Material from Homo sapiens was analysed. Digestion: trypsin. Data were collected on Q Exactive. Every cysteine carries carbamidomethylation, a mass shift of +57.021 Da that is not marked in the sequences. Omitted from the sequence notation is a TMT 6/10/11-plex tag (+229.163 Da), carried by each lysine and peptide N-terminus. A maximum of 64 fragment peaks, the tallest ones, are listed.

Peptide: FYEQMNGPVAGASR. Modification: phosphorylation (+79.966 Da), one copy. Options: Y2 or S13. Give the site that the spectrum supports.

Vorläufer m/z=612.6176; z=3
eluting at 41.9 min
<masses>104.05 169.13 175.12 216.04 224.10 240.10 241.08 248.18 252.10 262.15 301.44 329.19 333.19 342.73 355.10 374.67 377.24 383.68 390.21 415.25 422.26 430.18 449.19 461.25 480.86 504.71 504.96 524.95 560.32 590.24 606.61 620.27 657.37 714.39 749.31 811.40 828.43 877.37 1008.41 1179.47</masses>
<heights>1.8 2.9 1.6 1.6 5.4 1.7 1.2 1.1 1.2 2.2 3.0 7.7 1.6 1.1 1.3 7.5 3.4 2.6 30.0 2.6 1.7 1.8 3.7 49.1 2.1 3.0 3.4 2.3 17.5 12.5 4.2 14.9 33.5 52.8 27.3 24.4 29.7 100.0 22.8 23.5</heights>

The modification resides on Y2; written in full, FY[+79.9663]EQMNGPVAGASR. Fits Y2, not S13: y(5) at 461.25, y(8) at 714.39 and b(4) at 877.37.

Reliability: confident
Peak identities: 104.05 M immonium | 175.12 y(1) | 216.04 Y(ph) immonium | 262.15 y(2) | 329.19 y(7)++ | 333.19 y(3) | 377.24 b(1) | 390.21 y(4) | 461.25 y(5) | 560.32 y(6) | 606.61 p-H2O+++ | 620.27 b(2) | 657.37 y(7) | 714.39 y(8) | 749.31 b(3) | 811.40 y(9)-NH3 | 828.43 y(9) | 877.37 b(4) | 1008.41 b(5) | 1179.47 b(7)